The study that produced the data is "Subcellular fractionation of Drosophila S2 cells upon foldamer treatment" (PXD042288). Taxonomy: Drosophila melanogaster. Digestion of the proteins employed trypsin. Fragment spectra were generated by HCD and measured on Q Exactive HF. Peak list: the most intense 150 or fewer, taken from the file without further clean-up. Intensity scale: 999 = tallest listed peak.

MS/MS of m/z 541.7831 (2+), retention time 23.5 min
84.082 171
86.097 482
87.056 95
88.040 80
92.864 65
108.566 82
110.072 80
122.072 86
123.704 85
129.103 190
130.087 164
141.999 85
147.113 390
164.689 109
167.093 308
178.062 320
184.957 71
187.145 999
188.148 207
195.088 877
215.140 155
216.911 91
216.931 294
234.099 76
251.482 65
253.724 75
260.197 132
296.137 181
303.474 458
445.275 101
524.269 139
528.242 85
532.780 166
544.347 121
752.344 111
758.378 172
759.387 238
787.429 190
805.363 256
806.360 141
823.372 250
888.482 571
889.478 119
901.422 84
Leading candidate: GHTNEVNAIK (near certain)
Modified residues: none | Elemental formula: C45H75N15O16 | Precursor error: +0.0 ppm | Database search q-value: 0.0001 | Protein: F-box-like/WD repeat-containing protein ebi (ebi, Q95RJ9) | Location: 532-541 | Protein's organism: Drosophila melanogaster
Peak identities: 84.082: imm(K-NH3), 86.097: imm(L/I), 87.056: imm(N), 110.072: imm(H), 129.103: y1-H2O, 130.087: y1-NH3, 147.113: y1, 167.093: a2, 195.088: b2, 260.197: y2, 296.137: b3, 445.275: y4, 532.780: precursor-H2O^2, 544.347: y5, 787.429: y7, 805.363: b8-H2O, 806.360: b8-H2O 13C, 823.372: b8, 888.482: y8